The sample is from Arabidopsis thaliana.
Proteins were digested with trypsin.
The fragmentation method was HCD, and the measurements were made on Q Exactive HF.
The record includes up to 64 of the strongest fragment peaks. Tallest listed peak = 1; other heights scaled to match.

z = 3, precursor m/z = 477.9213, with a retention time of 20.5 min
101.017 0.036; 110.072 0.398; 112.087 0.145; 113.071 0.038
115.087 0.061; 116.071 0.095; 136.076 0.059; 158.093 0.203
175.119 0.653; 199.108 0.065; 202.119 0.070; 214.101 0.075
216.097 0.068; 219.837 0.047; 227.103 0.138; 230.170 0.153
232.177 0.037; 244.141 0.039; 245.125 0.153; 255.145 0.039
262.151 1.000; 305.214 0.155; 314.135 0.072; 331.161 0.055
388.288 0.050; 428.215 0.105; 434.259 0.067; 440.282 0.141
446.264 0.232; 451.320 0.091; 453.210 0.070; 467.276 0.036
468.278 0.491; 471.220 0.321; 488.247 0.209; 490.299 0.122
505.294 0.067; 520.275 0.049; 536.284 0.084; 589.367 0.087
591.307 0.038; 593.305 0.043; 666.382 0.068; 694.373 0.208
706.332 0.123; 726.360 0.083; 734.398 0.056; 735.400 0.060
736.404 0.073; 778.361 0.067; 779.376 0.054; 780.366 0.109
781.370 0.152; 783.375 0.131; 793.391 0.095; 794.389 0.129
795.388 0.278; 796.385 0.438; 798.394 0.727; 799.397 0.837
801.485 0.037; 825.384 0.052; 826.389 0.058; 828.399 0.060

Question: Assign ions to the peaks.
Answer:
mz,ion
175.12,y1
490.30,y4
589.37,y5
591.31,b3
706.33,b4
158.09,y1-NH3
825.38,b5-H2O
110.07,immonium H
112.09,immonium R-NH3
305.21,intact tag

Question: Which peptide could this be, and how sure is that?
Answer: [TMTpro]-GNDDHVTTIR
Confidence: firm

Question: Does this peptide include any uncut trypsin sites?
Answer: No, none.

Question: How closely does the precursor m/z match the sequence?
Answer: The calculated m/z comes out at 477.9219, for an error of -1.2 ppm.

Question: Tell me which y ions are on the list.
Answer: y1, y4 and y5.